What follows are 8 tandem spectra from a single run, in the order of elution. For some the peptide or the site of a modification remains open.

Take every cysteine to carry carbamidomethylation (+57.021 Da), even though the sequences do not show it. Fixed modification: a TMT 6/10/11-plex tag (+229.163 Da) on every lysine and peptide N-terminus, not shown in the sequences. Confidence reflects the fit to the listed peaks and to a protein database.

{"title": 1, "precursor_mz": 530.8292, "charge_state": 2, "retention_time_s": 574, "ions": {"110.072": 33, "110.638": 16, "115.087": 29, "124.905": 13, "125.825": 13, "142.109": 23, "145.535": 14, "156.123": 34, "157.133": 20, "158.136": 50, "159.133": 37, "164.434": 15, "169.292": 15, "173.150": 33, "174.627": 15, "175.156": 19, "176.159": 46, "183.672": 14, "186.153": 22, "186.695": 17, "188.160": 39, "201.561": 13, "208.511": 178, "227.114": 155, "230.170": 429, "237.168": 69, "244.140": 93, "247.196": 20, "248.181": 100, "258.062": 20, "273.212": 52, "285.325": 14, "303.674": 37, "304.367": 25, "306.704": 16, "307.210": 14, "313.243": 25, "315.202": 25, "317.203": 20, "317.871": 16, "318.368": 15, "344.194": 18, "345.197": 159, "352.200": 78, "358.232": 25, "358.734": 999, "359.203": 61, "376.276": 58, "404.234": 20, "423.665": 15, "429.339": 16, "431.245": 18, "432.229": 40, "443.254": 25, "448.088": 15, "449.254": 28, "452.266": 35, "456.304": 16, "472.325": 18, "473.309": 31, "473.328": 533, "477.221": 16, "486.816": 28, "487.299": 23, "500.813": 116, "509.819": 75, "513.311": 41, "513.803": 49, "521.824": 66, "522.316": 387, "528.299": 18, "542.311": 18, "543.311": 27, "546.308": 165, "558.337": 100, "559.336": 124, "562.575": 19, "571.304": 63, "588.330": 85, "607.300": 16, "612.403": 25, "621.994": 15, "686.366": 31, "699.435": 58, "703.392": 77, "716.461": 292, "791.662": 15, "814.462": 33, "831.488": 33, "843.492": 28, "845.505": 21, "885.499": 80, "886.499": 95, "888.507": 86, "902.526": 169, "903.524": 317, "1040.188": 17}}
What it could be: no reliable match

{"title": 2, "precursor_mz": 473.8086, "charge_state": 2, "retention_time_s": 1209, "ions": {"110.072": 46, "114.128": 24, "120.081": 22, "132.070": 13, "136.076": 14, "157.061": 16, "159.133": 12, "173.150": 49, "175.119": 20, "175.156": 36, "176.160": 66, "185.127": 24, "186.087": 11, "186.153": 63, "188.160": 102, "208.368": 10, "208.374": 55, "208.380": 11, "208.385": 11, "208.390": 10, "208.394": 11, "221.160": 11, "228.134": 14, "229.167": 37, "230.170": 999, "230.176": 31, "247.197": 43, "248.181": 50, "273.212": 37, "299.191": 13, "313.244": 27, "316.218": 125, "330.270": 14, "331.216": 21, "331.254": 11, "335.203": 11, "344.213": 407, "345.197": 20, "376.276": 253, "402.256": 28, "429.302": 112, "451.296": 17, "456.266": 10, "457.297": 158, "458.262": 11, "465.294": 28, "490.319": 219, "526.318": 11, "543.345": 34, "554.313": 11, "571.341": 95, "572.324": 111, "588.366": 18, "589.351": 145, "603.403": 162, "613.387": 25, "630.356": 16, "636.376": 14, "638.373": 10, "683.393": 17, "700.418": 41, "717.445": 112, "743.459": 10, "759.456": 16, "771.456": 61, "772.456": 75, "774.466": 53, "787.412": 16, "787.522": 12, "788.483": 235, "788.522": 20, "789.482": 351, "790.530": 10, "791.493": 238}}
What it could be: none found

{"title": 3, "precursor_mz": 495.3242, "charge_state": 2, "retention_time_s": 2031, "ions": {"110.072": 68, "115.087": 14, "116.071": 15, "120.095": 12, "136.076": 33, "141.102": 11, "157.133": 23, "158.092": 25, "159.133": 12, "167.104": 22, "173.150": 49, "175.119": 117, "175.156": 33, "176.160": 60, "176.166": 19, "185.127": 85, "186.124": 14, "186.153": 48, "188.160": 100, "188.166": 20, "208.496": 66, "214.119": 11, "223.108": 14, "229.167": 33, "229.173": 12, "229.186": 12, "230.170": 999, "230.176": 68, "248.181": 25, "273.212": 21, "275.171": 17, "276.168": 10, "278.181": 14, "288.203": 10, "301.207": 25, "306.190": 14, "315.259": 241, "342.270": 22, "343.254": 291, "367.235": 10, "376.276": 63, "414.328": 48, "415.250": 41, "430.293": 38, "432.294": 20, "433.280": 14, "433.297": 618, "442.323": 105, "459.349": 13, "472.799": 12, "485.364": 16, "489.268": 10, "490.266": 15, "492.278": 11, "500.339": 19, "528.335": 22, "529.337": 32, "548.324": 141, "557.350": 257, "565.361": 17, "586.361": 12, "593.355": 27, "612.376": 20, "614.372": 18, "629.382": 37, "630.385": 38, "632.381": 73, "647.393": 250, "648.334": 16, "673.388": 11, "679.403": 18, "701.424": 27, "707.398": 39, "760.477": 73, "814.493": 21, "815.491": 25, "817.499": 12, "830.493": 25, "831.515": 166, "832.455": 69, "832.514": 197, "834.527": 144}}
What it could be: unidentified

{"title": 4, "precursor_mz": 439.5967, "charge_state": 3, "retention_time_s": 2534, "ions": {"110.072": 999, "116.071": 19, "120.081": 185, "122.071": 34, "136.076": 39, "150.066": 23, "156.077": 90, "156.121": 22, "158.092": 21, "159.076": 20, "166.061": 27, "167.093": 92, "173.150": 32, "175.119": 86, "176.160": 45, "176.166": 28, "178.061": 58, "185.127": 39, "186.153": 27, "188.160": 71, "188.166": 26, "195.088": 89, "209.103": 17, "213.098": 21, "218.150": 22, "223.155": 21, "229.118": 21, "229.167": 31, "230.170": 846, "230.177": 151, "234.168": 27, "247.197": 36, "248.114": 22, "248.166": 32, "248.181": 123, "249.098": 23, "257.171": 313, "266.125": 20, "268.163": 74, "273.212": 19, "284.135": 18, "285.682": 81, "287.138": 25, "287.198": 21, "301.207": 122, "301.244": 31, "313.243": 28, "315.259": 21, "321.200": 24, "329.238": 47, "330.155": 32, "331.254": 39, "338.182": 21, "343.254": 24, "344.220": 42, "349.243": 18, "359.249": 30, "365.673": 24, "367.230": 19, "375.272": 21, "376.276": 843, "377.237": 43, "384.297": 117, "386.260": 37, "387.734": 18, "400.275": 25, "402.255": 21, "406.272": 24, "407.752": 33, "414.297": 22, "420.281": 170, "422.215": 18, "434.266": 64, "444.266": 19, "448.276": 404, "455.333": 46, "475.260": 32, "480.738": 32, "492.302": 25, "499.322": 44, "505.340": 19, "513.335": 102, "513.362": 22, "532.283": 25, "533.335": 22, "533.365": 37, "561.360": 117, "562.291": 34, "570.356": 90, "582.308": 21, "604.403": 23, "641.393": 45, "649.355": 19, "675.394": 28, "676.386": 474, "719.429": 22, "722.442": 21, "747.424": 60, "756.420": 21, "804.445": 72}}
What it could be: none found

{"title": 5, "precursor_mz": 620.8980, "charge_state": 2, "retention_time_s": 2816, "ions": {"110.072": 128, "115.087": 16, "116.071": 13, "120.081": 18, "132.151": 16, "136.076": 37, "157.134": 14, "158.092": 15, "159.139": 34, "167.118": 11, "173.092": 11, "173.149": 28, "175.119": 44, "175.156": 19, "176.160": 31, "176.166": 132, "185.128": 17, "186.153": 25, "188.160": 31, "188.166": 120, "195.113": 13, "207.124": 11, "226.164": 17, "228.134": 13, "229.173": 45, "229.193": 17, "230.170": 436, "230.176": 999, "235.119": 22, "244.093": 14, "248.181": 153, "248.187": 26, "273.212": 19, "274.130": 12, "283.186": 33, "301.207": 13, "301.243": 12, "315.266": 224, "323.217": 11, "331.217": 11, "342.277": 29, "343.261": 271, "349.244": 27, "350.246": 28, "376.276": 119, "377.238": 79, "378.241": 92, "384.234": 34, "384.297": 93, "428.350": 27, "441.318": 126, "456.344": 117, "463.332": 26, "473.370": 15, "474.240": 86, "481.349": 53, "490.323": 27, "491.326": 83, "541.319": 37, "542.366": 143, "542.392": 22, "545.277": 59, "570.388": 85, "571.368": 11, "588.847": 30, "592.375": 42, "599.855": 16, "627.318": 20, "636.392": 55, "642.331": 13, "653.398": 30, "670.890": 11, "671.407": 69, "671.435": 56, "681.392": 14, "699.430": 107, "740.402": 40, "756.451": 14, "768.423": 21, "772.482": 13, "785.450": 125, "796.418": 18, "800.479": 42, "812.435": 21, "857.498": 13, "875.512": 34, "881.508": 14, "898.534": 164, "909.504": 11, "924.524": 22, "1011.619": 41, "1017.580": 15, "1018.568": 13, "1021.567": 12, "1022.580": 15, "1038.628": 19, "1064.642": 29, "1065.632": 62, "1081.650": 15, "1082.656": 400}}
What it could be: none found

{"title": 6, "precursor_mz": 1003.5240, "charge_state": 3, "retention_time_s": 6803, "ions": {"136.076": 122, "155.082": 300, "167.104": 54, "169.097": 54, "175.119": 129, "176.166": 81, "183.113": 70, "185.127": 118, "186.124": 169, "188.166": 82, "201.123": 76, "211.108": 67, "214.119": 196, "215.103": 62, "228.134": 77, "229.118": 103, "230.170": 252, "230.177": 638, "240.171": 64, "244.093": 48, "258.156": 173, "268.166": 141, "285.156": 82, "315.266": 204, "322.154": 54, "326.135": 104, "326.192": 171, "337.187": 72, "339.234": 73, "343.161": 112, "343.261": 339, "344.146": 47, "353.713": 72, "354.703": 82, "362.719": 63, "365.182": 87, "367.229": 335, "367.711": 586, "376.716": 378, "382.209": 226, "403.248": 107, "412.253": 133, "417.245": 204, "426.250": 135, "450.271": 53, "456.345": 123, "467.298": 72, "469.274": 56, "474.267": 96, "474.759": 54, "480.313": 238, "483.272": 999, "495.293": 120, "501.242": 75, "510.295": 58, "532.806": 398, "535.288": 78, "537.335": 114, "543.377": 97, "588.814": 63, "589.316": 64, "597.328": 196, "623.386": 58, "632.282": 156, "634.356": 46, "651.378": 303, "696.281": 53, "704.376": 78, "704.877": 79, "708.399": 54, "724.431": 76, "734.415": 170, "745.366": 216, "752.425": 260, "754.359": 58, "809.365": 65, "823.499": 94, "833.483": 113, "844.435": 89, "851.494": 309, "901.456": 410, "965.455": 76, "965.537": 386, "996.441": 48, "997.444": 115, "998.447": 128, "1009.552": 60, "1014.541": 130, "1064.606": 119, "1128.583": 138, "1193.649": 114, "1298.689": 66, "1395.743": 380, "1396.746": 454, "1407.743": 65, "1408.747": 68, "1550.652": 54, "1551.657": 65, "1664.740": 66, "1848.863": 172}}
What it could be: {"HLGNTVNVEVDAAPGLNLGVIMNEM[Oxidation]R": "90%", "HLGNTVNVEVDAAPGLNLGVIM[Oxidation]NEMR": "5%"}
The fragments leave the site open.
Matched peaks under the best match: b7^2 483.27, b5-H2O^2 367.71, y13-CH4SO M+1 1396.75, y8-CH4SO 901.46, b8^2 532.81, b7 965.54, y13-CH4SO 1395.74, b5^2 376.72, b1 367.23, b6 851.49, b4 651.38, internal-PG 155.08, b5 752.43, whole tag 230.17, b2 480.31, internal-PGLN 382.21, y6-CH4SO 745.37, b6-H2O^2 417.25, internal-VN 214.12, b9^2 597.33, y2-CH4SO 258.16, b4^2 326.19, b5-H2O 734.42, internal-VN-CO 186.12, y5-CH4SO 632.28, internal-PGL 268.17, y10-CH4SO 1128.58, b6^2 426.25, y9-CH4SO 1014.54, y1 175.12, internal-PGLNL 495.29, b8 1064.61, b3 537.34, b9 1193.65, b6-H2O 833.48, internal-NVE 343.16, internal-EVD-H2O 326.14, internal-VE 229.12, b7-H2O^2 474.27, a6 823.50, y7-CH4SO 844.44, internal-LGN 285.16, b11^2 M+1 704.88, b11^2 704.38, internal-LN 228.13, internal-TV 201.12, a5 724.43, y8 965.46, y4-CH4SO 501.24, a1 339.23, internal-TV-H2O 183.11, b11 M+1 1408.75, internal-VE-H2O 211.11, y12-CH4SO 1298.69, y6 809.37, b11 1407.74, b9-NH3^2 M+1 589.32, b9-NH3^2 588.81, internal-VD 215.10, a4 623.39, b7-NH3^2 474.76, internal-AP 169.10, y2 322.15, y5 696.28, internal-NE 244.09, internal-EVD 344.15, b4-NH3 634.36

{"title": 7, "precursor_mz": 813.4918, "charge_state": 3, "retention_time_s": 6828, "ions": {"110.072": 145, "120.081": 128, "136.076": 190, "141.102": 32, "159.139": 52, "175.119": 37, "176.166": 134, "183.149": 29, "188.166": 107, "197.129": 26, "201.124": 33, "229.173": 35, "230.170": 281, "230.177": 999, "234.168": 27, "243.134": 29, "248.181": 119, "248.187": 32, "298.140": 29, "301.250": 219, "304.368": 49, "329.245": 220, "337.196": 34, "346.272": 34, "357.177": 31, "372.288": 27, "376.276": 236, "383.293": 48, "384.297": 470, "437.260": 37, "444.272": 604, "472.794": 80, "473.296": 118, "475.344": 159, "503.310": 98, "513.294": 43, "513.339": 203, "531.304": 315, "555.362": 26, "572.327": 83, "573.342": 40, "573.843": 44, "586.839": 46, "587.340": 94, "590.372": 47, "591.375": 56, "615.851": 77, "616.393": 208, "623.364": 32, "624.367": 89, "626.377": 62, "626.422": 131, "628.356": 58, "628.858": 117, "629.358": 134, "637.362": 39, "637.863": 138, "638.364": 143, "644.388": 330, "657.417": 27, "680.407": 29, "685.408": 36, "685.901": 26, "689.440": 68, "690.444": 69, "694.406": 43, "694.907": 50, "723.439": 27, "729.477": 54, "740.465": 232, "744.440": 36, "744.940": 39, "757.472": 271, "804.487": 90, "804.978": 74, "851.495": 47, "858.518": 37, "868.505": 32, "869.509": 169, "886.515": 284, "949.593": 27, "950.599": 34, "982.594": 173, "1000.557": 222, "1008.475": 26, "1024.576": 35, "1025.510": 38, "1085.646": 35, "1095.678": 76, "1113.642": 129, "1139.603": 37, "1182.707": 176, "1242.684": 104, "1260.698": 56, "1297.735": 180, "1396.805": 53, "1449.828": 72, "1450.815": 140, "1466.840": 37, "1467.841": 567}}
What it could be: unknown

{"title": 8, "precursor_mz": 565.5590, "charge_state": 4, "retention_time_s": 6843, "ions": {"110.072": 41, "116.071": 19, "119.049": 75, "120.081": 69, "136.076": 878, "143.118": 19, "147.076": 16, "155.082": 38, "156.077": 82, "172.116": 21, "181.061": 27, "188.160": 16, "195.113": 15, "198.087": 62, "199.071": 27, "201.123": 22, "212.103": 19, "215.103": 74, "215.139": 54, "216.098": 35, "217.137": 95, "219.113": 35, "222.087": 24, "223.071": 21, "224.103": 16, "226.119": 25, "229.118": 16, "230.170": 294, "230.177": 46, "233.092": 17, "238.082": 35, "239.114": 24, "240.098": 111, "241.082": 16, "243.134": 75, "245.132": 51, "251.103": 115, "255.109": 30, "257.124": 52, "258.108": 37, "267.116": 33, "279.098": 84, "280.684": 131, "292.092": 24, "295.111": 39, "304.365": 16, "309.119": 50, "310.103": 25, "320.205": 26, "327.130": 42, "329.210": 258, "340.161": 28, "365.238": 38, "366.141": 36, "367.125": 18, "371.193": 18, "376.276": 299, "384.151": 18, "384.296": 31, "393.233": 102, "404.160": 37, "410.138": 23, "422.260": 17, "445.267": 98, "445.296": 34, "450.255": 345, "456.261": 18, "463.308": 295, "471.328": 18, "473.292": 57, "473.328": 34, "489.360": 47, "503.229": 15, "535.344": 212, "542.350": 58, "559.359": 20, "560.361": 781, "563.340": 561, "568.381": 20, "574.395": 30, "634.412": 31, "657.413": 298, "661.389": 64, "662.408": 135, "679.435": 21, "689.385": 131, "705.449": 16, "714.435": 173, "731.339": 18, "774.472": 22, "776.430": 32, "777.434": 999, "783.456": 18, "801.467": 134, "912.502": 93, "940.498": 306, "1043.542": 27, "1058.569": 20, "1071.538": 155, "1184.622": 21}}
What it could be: no reliable match

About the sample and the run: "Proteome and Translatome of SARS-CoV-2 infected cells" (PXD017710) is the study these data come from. The origin of the sample is Homo sapiens. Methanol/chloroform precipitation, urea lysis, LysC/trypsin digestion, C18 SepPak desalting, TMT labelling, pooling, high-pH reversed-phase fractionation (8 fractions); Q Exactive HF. Sample details: run type: fraction series; material: cells; fraction: 5. Cleavage enzyme: trypsin. Recorded with HCD fragmentation (instrument: Q Exactive HF).